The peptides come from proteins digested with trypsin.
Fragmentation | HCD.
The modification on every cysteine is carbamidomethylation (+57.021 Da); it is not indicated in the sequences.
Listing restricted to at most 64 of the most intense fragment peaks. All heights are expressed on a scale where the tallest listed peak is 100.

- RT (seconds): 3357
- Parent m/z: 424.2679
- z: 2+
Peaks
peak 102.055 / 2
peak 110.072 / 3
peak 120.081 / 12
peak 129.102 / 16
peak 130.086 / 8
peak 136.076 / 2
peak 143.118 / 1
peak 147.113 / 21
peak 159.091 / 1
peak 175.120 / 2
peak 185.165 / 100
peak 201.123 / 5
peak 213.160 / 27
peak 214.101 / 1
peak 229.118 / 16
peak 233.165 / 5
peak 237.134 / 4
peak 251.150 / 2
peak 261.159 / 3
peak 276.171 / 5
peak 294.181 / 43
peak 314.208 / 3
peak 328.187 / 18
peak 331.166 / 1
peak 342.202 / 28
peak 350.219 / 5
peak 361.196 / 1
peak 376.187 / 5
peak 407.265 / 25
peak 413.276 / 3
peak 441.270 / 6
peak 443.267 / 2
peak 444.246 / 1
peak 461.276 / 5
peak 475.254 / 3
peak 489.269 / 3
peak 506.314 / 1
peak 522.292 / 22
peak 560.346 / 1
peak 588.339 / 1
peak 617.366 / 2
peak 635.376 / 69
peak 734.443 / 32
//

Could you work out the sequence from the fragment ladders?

The uncharged mass of the precursor at m/z 424.2679 (2+) is 846.521 Da.

y series, read from the C-terminus, starting from water plus a proton (19.018):
y1 147.113: +128.095 = K
y3 407.265: +260.152 = a mass that would fit F + L/I
y4 522.292: +115.027 = D
y5 635.376: +113.084 = L/I
y6 734.443: +99.067 = V
MH+ exceeds the last y ion by 113.09, corresponding to L/I

b ions in order from the N-terminus, measured from a proton (1.007):
b2 213.160: +212.153 = a mass that would fit L/I + V
b4 441.270: +228.110 = a mass that would fit D + L/I, or E + V, or M + P
b5 588.339: +147.069 = F
The gap from the last b ion to the whole peptide (MH+, less water) is 241.18, which corresponds to a mass that would fit K + L/I

Given the precursor mass, the b ion at 588.339 and the y ion at 147.113 break bonds that are 113.08 apart: L/I

The spectrum is assigned to IVLDFLK, calculated mass 846.521 Da. The steps do not tell L from I, so the letters chosen there are not shown by the ladders.

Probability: 0.99
Interpreted peaks: y1 147.11; y3 407.27; y4 522.29; y5 635.38; y6 734.44; b2 213.16; b4 441.27; b5 588.34; y1-H2O 129.10; y1-NH3 130.09; y5-H2O 617.37; a2 185.17; a4 413.28; a5 560.35; internal-LD-CO 201.12; internal-LD 229.12; internal-FL-CO 233.17; internal-FL 261.16; internal-VLD 328.19; internal-LDF 376.19; internal-VLDF 475.25; internal-LDFL 489.27; imm(F) 120.08